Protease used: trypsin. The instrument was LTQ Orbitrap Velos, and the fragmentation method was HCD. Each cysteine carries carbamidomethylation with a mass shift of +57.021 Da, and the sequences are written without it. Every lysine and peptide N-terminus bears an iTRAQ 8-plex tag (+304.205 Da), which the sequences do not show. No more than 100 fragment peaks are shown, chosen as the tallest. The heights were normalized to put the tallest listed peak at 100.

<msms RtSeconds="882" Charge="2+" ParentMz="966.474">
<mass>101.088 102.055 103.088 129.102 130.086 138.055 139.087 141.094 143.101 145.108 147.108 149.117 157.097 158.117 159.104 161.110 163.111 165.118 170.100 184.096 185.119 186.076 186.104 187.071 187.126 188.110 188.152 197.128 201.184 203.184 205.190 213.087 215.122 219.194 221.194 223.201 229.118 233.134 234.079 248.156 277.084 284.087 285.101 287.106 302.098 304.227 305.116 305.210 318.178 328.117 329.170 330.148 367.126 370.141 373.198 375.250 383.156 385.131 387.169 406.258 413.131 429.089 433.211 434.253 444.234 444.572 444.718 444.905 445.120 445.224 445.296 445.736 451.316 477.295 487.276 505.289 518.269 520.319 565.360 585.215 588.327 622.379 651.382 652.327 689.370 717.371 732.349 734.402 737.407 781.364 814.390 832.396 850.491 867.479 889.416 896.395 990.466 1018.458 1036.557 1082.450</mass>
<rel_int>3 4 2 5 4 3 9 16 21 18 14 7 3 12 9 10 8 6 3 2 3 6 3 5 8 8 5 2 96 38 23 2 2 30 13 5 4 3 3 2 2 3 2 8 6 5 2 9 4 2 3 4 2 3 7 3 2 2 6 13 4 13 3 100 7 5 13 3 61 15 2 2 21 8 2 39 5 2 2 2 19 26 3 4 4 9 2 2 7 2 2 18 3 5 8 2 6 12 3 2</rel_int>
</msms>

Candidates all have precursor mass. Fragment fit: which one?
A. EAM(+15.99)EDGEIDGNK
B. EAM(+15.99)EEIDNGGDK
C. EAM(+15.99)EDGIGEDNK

Answer: A, EAM(+15.99)EDGEIDGNK.

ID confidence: confident
Fragment annotation:
- 434.253: b1
- 505.289: b2
- 622.379: y3
- 451.316: y1
- 588.327: b3-CH4SO
- 832.396: b5-CH4SO
- 406.258: a1
- 1018.458: b7-CH4SO
- 305.210: cleaved tag
- 717.371: b4-CH4SO
- 477.295: a2
- 889.416: b6-CH4SO
- 737.407: y4
- 302.098: internal EDG
- 652.327: b3
- 102.055: Imm-E
- 1036.557: y7
- 284.087: internal EDG-H2O
- 850.491: y5
- 1082.450: b7
- 896.395: b5
- 565.360: y2
- 487.276: b2-H2O
- 781.364: b4